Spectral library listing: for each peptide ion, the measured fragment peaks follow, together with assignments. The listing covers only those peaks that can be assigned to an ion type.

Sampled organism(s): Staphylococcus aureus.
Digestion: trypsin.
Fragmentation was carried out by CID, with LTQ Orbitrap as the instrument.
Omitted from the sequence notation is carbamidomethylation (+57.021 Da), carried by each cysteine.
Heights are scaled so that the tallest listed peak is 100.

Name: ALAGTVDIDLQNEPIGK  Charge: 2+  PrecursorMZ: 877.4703
396.224|12 b(5)-H2O
414.271|100 y(4)
495.294|35 b(6)-H2O
513.304|18 b(6)
525.305|11 y(5)-H2O
543.314|23 y(5)
628.331|18 b(7)
657.357|57 y(6)
723.404|33 b(8)-H2O
741.413|21 b(8)
785.416|42 y(7)
856.441|22 b(9)
898.500|28 y(8)
951.513|12 b(10)-H2O
1013.527|74 y(9)
1126.611|16 y(10)
1241.639|46 y(11)
1340.681|29 b(13)
1551.807|25 y(15)-H2O
Reliability: 98%

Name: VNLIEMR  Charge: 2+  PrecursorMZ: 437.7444
175.119|4 y(1)
197.092|6 b(2)-NH3
214.119|48 b(2)
299.207|2 a(3)
306.160|40 y(2)
327.203|49 b(3)
417.192|13 y(3)-H2O
418.175|2 y(3)-NH3
423.260|20 b(4)-NH3
428.739|27 p-H2O²⁺
429.233|20 p-NH3²⁺
548.286|77 y(4)
569.331|4 b(5)
661.370|100 y(5)
775.412|12 y(6)
Reliability: 95%

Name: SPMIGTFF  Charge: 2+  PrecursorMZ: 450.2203
166.086|30 y(1)
288.135|1 a(3)
313.155|18 y(2)
401.223|1 a(4)
414.203|3 y(3)
429.217|25 b(4)
441.215|51 p-H2O²⁺
471.224|20 y(4)
486.239|4 b(5)
569.275|2 b(6)-H2O
584.308|8 y(5)
587.286|19 b(6)
716.344|16 b(7)-H2O
734.354|100 b(7)
Reliability: 99%